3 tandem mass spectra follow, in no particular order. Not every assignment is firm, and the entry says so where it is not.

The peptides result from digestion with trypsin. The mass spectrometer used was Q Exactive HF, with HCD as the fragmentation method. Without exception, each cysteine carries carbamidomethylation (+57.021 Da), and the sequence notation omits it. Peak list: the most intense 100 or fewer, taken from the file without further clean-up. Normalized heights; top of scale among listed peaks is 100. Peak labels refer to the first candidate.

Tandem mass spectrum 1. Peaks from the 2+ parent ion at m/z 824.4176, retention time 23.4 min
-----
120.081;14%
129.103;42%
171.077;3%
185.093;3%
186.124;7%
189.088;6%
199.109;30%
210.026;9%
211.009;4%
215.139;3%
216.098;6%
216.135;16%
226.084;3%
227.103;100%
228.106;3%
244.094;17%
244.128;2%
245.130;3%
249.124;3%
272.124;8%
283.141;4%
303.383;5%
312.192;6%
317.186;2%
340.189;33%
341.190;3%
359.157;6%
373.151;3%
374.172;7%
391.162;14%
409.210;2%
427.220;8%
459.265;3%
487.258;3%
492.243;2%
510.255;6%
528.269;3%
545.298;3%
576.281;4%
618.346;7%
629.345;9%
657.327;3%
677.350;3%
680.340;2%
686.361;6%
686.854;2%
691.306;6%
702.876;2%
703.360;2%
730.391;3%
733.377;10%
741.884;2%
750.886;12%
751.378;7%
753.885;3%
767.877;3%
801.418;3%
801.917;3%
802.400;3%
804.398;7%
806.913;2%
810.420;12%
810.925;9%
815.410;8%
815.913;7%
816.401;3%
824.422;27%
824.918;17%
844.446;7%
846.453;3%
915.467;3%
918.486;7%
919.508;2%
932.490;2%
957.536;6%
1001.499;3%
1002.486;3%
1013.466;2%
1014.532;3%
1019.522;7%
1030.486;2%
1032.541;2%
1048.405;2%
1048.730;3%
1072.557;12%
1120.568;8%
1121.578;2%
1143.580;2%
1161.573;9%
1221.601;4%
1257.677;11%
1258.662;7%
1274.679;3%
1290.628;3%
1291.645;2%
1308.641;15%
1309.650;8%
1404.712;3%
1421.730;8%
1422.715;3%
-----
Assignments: no assignments
First choice: not identified

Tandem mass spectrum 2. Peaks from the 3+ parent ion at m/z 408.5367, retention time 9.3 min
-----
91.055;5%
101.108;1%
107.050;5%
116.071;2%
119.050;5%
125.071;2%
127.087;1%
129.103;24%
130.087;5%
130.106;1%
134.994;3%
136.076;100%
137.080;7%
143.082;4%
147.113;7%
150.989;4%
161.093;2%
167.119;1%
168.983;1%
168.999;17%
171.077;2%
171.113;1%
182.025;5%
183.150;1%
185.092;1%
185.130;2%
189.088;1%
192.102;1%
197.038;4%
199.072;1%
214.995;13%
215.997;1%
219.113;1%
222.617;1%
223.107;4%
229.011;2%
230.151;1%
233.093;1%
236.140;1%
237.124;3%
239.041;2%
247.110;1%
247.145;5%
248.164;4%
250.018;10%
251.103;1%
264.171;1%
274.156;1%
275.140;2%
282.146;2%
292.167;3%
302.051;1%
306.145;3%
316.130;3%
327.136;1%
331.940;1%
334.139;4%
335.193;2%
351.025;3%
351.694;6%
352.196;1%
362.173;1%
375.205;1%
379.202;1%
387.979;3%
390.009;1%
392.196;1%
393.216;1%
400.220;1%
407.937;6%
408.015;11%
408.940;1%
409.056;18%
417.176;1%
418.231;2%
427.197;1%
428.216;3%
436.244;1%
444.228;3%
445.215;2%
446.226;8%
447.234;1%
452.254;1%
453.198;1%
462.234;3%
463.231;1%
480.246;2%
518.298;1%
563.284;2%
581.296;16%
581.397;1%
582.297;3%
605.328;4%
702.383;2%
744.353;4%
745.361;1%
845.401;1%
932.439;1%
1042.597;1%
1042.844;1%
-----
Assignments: 147.11 is y1; 248.16 is y2; 335.19 is y3; 418.23 is y4; 581.30 is y5; 744.35 is y6; 845.40 is y7; 932.44 is y8; 292.17 is b2; 379.20 is b3; 480.25 is b4; 129.10 is y1-H2O; 130.09 is y1-NH3; 230.15 is y2-H2O; 116.07 is y2-NH3^2; 400.22 is y4-H2O; 563.28 is y5-H2O; 282.15 is y5-H2O^2; 274.16 is b2-H2O; 275.14 is b2-NH3; 362.17 is b3-NH3; 462.23 is b4-H2O; 101.11 is a1; 264.17 is a2; 452.25 is a4; 143.08 is T(-h2o)S-CO internal; 161.09 is ST-CO internal; 171.08 is T(-h2o)S internal; 189.09 is ST internal; 219.11 is YT(-h2o)-CO internal; 223.11 is YS-CO internal; 233.09 is YS-H2O internal; 247.11 is YT(-h2o) internal; 251.10 is YS internal; 316.13 is YT(-h2o)S-H2O internal; 327.14 is YY internal; 334.14 is YT(-h2o)S internal; 136.08 is immonium Y; 130.11 is y1-H2O isotope; 137.08 is immonium Y isotope; 582.30 is y5 isotope; 745.36 is y6 isotope
First choice: KYSTYYT(-h2o)STK
Reliability: 85%
Other contenders: none in contention
Matched intensity: 55%; Stretches of unproven order: K1-Y2

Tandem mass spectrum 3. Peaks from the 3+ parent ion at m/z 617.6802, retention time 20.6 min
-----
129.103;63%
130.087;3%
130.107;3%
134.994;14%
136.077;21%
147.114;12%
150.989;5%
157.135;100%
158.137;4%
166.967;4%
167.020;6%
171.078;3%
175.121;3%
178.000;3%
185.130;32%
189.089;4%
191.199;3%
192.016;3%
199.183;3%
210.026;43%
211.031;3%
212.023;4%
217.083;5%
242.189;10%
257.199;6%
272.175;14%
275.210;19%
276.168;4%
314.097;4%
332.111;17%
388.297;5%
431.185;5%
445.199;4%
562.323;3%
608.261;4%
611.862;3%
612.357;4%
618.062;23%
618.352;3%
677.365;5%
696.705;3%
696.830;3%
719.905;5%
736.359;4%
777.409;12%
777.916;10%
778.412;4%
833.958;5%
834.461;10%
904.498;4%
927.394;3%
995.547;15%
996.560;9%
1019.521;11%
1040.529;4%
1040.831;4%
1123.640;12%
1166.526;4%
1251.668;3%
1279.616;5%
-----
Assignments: 147.11 is y1; 275.21 is y2; 388.30 is y3; 995.55 is y8; 1123.64 is y9; 562.32 is y9^2; 611.86 is y10^2; 719.91 is y12^2; 777.41 is y13^2; 833.96 is y14^2; 185.13 is b2; 129.10 is y1-H2O; 130.09 is y1-NH3; 257.20 is y2-H2O; 157.14 is a2; 189.09 is N(deam)T-CO internal; 217.08 is N(deam)T internal; 242.19 is IK internal; 332.11 is N(deam)TD internal; 445.20 is LN(deam)TD internal; 136.08 is immonium Y; 130.11 is y1-H2O isotope; 158.14 is a2 isotope; 777.92 is y13^2 isotope; 778.41 is y13^2 2nd isotope; 834.46 is y14^2 isotope
First choice: AILN(deam)TDVKSYDEIIKK
Reliability: 85%
Other contenders: AILNTDVKSYDEIIKK as its M+1 isotope, probability 5%
Matched intensity: 64%; Stretches of unproven order: A1-I2, T5-D6, S9-I13